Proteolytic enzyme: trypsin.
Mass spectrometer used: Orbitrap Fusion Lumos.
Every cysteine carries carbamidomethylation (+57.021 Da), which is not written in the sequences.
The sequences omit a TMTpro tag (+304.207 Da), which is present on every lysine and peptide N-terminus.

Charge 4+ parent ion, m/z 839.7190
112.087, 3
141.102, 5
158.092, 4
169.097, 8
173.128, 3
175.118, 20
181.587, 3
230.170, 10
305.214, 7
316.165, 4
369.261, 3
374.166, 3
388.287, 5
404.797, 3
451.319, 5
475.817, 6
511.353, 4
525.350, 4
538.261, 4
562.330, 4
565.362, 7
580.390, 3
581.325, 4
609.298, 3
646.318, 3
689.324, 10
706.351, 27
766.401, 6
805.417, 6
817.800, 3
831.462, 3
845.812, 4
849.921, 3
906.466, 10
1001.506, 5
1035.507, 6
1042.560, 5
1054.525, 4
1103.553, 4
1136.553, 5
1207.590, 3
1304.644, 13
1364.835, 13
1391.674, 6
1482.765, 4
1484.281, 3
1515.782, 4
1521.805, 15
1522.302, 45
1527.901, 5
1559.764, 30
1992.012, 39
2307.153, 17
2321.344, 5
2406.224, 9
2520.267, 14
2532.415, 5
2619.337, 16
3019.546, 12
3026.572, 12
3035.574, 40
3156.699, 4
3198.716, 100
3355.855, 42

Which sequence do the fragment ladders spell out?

The precursor at m/z 839.7190, charge 4+, has a neutral mass of 3354.847 Da.

y series (read from the C-terminus; start 19.018, water plus a proton):
y1 175.118: +156.100 = R
y? 538.261: +363.143 = a gap (residues unknown)
y? 609.298: +71.037 = A
y? 706.351: +97.053 = P
y? 805.417: +99.066 = V
y? 906.466: +101.049 = T
y? 1035.507: +129.041 = E
y? 1136.553: +101.046 = T
y? 1207.590: +71.037 = A
y? 1304.644: +97.054 = P
y? 1391.674: +87.030 = S
y? 1559.764: +168.090 = a gap consistent with A + P
y? 1992.012: +432.248 = a gap (residues unknown)
y? 2307.153: +315.141 = a gap consistent with E + W
y? 2406.224: +99.071 = V
y? 2520.267: +114.043 = N
y? 2619.337: +99.070 = V
Subtract the last y ion from the whole peptide (MH+): 736.52 = K(+304.21) with the terminal +304.21

b ions read from the N-terminal end; the starting point is a proton (1.007):
b? 1364.835: +1363.828 = a gap (residues unknown)
b? 1527.901: +163.066 = Y
b? 2321.344: +793.443 = a gap (residues unknown)

From b 1527.901, y 1559.764 and the neutral mass: 269.20 = a gap consistent with L/I + R

Partial sequence: KVNV(315.141 Da)Y(269.20 Da)(168.090 Da)SPATETVPA(363.143 Da)R.

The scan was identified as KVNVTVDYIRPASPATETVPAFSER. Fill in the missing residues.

315.141 Da is TVD, whose residues add up to 315.143.
269.20 Da is IR, whose residues add up to 269.185.
168.090 Da is PA, whose residues add up to 168.090.
363.143 Da is FSE, whose residues add up to 363.143.
Calculated mass 3354.843 Da; observed 3354.847 Da.

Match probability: 0.99
Annotation:
112.087  R-17 immonium
141.102  int. PA-28
158.092  y1-17
169.097  int. PA
175.118  y1
305.214  intact tag
316.165  int. PAF
369.261  b1^2
374.166  y3-17
475.817  b3^2
525.350  b4^2
538.261  y4
609.298  y5
689.324  y6-17
706.351  y6
805.417  y7
849.921  y16-17^2
906.466  y8
1035.507  y9
1103.553  y20^2
1136.553  y10
1207.590  y11
1304.644  y12
1364.835  b7
1391.674  y13
1527.901  b8
1559.764  y15
1992.012  y18
2307.153  y21
2321.344  b16
2406.224  y22
2520.267  y23
2619.337  y24
3355.855  p